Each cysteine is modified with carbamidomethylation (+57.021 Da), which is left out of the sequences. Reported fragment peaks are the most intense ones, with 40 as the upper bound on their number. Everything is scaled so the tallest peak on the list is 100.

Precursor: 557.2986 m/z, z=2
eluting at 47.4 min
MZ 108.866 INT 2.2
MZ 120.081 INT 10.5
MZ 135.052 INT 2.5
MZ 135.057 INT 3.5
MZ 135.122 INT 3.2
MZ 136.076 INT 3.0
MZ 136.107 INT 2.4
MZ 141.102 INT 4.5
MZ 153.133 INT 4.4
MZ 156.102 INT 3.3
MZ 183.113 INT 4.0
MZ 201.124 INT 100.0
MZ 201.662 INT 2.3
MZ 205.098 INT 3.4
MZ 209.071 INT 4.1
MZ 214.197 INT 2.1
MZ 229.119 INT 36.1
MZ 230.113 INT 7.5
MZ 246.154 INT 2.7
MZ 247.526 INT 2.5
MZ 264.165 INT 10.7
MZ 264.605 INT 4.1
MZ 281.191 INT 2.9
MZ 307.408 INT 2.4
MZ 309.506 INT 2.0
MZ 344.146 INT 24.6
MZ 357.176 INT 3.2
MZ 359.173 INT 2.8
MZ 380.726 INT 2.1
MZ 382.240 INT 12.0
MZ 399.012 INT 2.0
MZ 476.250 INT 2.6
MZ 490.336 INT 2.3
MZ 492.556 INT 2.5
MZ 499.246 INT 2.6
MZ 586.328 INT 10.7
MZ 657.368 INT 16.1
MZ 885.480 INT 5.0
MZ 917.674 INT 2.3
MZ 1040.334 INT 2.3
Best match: DLDIAGFTQK(+6.02) (prob. 99%)
Elemental formula: C43[13C]6H78N12O17 | Calculated mass: 1112.5809 Da | Precursor mass error: +1.6 ppm | Explained intensity: 79% | Cleavages seen: 7 of 9 | Measured neutral mass: 1112.583 Da | Residues whose order the peaks leave open: D1-L2, G6-F7
Fragment annotation:
m/z 201.124: a(2)
m/z 229.119: b(2)
m/z 344.146: b(3)
m/z 657.368: y(6)
m/z 382.240: y(3)
m/z 586.328: y(5)
m/z 264.165: y(2)-NH3
m/z 120.081: F immonium
m/z 230.113: int(TQ)
m/z 885.480: y(8)
m/z 153.133: y(1)
m/z 205.098: int(GF)
m/z 135.122: y(1)-H2O
m/z 357.176: int(DIAG)
m/z 281.191: y(2)
m/z 136.107: y(1)-NH3

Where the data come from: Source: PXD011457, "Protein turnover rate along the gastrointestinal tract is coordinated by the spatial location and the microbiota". Taxon: Mus musculus. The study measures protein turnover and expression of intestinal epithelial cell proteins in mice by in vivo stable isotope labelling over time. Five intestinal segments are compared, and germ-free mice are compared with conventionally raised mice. Conditions of this sample: treatment: germ-free. The digest was prepared with trypsin. Fragmented by HCD.